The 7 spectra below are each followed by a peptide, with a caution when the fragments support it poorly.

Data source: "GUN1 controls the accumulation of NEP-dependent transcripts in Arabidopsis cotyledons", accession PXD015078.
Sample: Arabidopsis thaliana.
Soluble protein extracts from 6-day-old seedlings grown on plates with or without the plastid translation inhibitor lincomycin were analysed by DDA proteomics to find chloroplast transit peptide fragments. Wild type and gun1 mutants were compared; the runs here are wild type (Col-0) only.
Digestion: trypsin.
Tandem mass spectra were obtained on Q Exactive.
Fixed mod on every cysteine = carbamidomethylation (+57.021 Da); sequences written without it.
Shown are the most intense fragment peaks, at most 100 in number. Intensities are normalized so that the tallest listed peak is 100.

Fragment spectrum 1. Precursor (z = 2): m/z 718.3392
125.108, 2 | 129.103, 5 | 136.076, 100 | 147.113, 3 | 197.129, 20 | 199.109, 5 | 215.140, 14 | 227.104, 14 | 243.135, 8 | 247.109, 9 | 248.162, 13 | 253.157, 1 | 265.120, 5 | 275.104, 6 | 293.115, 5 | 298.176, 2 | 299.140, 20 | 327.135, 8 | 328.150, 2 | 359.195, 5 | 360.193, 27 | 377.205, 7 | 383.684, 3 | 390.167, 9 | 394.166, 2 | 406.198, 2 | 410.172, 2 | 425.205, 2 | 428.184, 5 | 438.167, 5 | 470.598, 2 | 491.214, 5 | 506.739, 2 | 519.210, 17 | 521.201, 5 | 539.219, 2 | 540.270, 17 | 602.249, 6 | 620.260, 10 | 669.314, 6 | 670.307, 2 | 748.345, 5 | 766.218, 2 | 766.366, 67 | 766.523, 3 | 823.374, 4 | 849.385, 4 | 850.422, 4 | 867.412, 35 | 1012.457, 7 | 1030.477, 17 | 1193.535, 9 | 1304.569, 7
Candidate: [Formyl]-LTYYTPEYETK - 0.65 / LT[Formyl]YYTPEYETK - 0.20
The doubt is over which residue is modified.
Precursor neutral mass: 1434.664 Da
Annotation for the first candidate:
129.10 → y1-H2O
136.08 → immonium Y
147.11 → y1
199.11 → int. TP
215.14 → a2
227.10 → int. PE
243.14 → b2
247.11 → int. TY-H2O
248.16 → y2
265.12 → int. TY
275.10 → int. EY-H2O
293.12 → int. EY
299.14 → int. YY-CO
327.14 → int. YY
328.15 → int. TPE
359.20 → y3-H2O
377.21 → y3
383.68 → y6^2+
390.17 → int. PEY
406.20 → b3
410.17 → int. TYY-H2O
425.21 → y7-H2O^2+
428.18 → int. TYY
491.21 → int. YTPE
506.74 → y8-H2O^2+
519.21 → int. PEYE
540.27 → y4
620.26 → int. PEYET
669.31 → y5
670.31 → b5
748.35 → y6-H2O
766.37 → y6
867.41 → y7
1012.46 → y8-H2O
1030.48 → y8
1193.54 → y9

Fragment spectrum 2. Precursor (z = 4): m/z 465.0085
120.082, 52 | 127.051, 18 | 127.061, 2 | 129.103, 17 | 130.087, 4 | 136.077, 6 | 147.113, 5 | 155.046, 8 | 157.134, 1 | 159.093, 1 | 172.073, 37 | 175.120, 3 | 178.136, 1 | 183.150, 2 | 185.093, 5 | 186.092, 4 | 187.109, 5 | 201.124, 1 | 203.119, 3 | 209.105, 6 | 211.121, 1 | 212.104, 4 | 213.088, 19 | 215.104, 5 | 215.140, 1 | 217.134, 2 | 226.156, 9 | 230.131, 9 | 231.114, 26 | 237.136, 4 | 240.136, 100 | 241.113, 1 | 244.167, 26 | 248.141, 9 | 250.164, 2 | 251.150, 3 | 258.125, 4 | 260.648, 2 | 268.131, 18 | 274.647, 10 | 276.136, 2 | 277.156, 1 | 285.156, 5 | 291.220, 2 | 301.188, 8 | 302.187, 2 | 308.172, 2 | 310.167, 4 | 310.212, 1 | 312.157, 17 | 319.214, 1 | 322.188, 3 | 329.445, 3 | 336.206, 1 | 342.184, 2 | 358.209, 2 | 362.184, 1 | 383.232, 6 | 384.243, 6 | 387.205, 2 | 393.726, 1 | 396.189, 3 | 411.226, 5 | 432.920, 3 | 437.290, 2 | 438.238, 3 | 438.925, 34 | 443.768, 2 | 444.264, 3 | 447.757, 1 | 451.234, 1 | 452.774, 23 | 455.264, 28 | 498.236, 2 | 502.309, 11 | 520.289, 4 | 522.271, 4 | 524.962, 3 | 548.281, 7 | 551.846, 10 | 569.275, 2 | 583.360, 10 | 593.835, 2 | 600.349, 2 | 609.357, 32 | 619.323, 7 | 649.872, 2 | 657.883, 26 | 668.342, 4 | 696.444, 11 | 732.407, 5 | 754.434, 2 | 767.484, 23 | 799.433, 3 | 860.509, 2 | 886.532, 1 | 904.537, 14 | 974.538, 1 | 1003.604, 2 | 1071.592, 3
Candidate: D[Dehydrated]GIQFPDVVHALKPNPK - 0.85
Modifications: dehydration on D1
Calculated mass: 1855.9945 Da
Precursor mass error: +5.6 ppm
Explained intensity: 74%
Precursor neutral mass: 1856.005 Da
Annotation:
120.08 → immonium F
127.05 → a2
129.10 → y1-H2O
130.09 → y1-NH3
147.11 → y1
155.05 → b2
185.09 → int. PD-CO
187.11 → int. DV-CO
209.11 → int. HA
212.10 → int. PN
213.09 → int. PD
215.10 → int. DV
226.16 → y2-H2O
237.14 → int. VH
240.14 → a3
244.17 → y2
248.14 → int. QF-CO
268.13 → b3
276.14 → int. QF
302.19 → y8^3+
308.17 → int. VHA
312.16 → int. PDV
322.19 → int. HAL
336.21 → int. VVH
358.21 → y3
384.24 → y7^2+
396.19 → b4
411.23 → int. PDVV
438.24 → y4-NH3
438.93 → y12^3+
444.26 → y8-NH3^2+
451.23 → int. DVVH
452.77 → y8^2+
455.26 → y4
502.31 → y9^2+
551.85 → y10^2+
583.36 → y5
600.35 → y11-H2O^2+
609.36 → y11^2+
619.32 → int. PDVVHA
657.88 → y12^2+
696.44 → y6
767.48 → y7
904.54 → y8
1003.60 → y9

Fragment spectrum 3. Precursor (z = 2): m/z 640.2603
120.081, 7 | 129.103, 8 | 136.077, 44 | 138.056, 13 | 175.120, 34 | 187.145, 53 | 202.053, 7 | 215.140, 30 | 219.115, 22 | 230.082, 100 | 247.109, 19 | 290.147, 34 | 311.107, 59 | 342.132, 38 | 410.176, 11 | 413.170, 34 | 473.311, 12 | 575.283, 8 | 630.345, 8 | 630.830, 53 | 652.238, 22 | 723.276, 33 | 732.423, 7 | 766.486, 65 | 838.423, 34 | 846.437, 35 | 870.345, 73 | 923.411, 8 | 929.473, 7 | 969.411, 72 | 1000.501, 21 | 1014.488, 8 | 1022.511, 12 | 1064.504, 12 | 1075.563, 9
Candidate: YM[Oxidation]VFACSDS[Formyl]R - 0.90
Modifications: oxidation on M2 and formylation on S9
Calculated mass: 1278.5009 Da
Precursor mass error: +4.0 ppm
Explained intensity: 40%
Precursor neutral mass: 1278.506 Da
Annotation:
120.08 → immonium F
136.08 → immonium Y
175.12 → y1
247.11 → b2-CH4SO
290.15 → y2
311.11 → b2
410.18 → b3
652.24 → y5
723.28 → y6
870.35 → y7
969.41 → y8

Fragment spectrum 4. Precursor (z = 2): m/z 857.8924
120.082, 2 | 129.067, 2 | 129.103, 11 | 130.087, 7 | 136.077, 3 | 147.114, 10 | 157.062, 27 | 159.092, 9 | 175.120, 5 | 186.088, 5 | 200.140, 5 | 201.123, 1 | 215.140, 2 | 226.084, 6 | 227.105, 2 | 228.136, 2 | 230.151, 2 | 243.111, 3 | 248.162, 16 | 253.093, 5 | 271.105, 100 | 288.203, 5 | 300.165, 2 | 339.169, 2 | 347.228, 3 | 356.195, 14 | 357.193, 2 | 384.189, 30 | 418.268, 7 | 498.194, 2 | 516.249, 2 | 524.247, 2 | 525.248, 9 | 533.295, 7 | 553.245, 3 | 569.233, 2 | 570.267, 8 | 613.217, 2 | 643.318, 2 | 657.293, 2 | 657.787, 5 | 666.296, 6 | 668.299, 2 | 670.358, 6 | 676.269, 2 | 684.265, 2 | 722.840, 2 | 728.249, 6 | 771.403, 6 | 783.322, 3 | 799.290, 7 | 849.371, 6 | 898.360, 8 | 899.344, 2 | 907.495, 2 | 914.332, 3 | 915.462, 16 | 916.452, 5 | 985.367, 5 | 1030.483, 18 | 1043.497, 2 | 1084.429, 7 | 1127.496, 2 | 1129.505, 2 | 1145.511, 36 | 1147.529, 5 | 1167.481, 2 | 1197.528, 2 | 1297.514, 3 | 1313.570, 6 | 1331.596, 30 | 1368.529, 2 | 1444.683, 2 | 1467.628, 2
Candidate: [Formyl]-GANLWDDGSTHDAVTK - 0.80
Precursor neutral mass: 1713.770 Da
Annotation:
129.07 → a2
129.10 → y1-H2O
130.09 → y1-NH3
147.11 → y1
157.06 → b2
159.09 → immonium W
186.09 → int. AN
200.14 → int. NL-CO
201.12 → int. VT
228.14 → int. NL
230.15 → y2-H2O
243.11 → a3
248.16 → y2
253.09 → b3-H2O
271.11 → b3
347.23 → y3
356.20 → a4
384.19 → b4
418.27 → y4
533.30 → y5
553.25 → b5-NH3
570.27 → b5
657.29 → y12-H2O^2+
657.79 → y12-NH3^2+
666.30 → y12^2+
670.36 → y6
676.27 → b13-NH3^2+
722.84 → y13^2+
771.40 → y7
849.37 → precursor-NH3^2+
915.46 → y9
1030.48 → y10
1127.50 → y11-H2O
1145.51 → y11
1297.51 → b12
1313.57 → y12-H2O
1331.60 → y12
1368.53 → b13
1444.68 → y13
1467.63 → b14

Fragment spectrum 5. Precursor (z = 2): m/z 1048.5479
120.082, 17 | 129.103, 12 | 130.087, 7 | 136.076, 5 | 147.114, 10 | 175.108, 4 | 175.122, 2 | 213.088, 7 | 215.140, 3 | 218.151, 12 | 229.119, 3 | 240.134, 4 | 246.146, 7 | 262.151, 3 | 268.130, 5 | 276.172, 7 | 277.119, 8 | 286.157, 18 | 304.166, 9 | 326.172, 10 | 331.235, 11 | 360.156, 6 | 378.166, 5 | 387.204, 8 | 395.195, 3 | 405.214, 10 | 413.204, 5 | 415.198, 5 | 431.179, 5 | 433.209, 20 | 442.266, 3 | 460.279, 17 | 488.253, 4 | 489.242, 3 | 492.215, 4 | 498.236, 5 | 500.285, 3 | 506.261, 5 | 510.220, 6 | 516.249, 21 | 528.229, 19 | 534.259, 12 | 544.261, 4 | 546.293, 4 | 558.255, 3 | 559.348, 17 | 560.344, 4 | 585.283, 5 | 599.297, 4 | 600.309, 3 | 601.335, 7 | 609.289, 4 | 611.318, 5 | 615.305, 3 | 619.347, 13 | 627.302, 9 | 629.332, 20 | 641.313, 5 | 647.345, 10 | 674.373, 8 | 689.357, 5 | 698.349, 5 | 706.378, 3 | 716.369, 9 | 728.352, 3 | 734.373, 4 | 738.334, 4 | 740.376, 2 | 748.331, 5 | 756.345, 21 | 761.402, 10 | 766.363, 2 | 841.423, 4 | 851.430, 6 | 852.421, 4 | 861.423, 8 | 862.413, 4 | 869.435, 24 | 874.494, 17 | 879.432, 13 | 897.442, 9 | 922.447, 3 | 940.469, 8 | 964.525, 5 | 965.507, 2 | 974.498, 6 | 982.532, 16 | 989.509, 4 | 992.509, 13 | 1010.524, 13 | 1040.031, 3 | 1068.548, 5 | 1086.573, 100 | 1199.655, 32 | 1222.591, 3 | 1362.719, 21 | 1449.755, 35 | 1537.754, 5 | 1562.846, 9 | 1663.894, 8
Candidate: [Formyl]-KFETLSYLPDLSDVELAK - 0.80 / K[Formyl]FETLSYLPDLSDVELAK - 0.05
The doubt is over which residue is modified.
Precursor neutral mass: 2095.081 Da
Annotation for the first candidate:
120.08 → immonium F
129.10 → a1
130.09 → y1-NH3
136.08 → immonium Y
147.11 → y1
213.09 → int. PD
215.14 → int. TL
218.15 → y2
229.12 → int. DL
276.17 → a2
277.12 → int. FE
286.16 → b2-H2O
304.17 → b2
326.17 → int. LPD
331.24 → y3
360.16 → int. FET-H2O
378.17 → int. FET
405.21 → a3
413.20 → int. PDLS
415.20 → b3-H2O
431.18 → int. DLSD
433.21 → b3
442.27 → y4-H2O
460.28 → y4
506.26 → a4
516.25 → b4-H2O
528.23 → int. PDLSD
534.26 → b4
559.35 → y5
619.35 → a5
627.30 → int. PDLSDV
629.33 → b5-H2O
647.35 → b5
674.37 → y6
706.38 → a6
716.37 → b6-H2O
734.37 → b6
761.40 → y7
874.49 → y8
879.43 → b7-H2O
897.44 → b7
982.53 → a8
989.51 → y9
992.51 → b8-H2O
1010.52 → b8
1040.03 → precursor-NH3^2+
1068.55 → y10-H2O
1086.57 → y10
1199.66 → y11
1222.59 → b10
1362.72 → y12
1449.76 → y13
1537.75 → b13
1562.85 → y14
1663.89 → y15

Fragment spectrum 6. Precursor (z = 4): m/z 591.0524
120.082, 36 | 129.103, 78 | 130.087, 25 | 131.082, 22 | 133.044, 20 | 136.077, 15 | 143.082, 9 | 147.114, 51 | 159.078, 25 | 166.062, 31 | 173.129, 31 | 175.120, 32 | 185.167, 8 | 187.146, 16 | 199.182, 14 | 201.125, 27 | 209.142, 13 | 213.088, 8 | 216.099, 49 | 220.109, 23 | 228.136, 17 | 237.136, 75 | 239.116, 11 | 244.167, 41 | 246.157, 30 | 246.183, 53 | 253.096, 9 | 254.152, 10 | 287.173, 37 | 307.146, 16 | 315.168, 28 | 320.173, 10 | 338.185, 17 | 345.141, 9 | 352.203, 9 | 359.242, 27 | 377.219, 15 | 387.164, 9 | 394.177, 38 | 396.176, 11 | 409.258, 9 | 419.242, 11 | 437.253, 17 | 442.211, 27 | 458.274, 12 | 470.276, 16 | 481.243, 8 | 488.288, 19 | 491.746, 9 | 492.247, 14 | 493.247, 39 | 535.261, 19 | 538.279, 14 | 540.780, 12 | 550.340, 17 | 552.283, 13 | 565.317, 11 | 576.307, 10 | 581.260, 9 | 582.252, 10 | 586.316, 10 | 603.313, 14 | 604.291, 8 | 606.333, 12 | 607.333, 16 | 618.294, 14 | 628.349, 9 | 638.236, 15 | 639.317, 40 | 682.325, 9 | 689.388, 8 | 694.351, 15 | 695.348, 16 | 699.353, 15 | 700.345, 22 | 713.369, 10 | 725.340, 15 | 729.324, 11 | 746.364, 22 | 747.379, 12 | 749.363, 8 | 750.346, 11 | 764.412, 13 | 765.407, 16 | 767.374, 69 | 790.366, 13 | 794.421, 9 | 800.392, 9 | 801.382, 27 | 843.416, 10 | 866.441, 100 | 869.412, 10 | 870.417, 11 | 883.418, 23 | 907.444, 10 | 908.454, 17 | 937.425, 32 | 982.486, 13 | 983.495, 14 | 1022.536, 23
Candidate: VHTVLISTQHDETVTN[Ammonia-loss]DEIAR - 0.50 / VHTVLISTQ[Ammonia-loss]HDETVTNDEIAR - 0.15
The doubt is over which residue is modified.
Precursor neutral mass: 2360.180 Da
Annotation for the first candidate:
175.12 → y1
209.14 → a2
237.14 → b2
246.16 → y2
320.17 → b3-H2O
338.19 → b3
359.24 → y3
409.26 → a4
419.24 → b4-H2O
437.25 → b4
442.21 → y8-NH3^2+
470.28 → y4-H2O
488.29 → y4
492.25 → y9-H2O^2+
550.34 → b5
603.31 → y5
682.33 → y6-H2O
801.38 → y7
883.42 → y8-NH3

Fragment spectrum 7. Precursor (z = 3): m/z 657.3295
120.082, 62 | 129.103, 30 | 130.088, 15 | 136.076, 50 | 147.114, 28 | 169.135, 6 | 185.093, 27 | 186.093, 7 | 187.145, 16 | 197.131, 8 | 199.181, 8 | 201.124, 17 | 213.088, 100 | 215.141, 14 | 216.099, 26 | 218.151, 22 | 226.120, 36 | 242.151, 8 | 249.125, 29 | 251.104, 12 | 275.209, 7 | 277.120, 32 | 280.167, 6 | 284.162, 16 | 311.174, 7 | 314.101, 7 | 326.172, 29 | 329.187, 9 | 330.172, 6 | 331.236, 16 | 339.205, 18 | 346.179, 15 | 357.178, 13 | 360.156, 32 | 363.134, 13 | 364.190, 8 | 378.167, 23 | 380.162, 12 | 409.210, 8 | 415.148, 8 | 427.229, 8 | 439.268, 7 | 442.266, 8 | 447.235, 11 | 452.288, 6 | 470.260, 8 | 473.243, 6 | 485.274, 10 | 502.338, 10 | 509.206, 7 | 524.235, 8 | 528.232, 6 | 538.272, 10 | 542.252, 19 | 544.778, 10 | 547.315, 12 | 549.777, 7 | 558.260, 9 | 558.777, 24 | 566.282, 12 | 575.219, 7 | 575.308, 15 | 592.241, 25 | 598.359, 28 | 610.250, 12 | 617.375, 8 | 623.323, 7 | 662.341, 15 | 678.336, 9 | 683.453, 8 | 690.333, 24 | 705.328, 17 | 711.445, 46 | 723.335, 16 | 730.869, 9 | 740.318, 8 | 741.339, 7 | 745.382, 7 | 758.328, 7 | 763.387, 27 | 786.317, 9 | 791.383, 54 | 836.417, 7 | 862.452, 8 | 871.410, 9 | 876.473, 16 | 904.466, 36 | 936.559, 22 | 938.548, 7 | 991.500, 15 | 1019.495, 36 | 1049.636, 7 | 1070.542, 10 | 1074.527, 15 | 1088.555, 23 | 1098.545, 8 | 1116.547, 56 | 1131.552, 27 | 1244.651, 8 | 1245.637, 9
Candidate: FETLSYLPDLTDS[Formyl]ELAK - 0.80 / FETLSYLPDLT[Formyl]DSELAK - 0.05
The doubt is over which residue is modified.
Precursor neutral mass: 1968.967 Da
Annotation for the first candidate:
120.08 → immonium F
129.10 → y1-H2O
130.09 → y1-NH3
136.08 → immonium Y
147.11 → y1
201.12 → y2-NH3
218.15 → y2
249.13 → a2
277.12 → b2
326.17 → int. LPD
331.24 → y3
346.18 → int. LSY-H2O
360.16 → b3-H2O
364.19 → int. LSY
378.17 → b3
442.27 → y4-H2O
473.24 → b4-H2O
542.25 → int. PDLTD
549.78 → y10-H2O^2+
558.78 → y10^2+
575.31 → y5
690.33 → y6
723.34 → b6-H2O
791.38 → y7
836.42 → b7-H2O
904.47 → y8
1019.50 → y9
1098.55 → y10-H2O
1116.55 → y10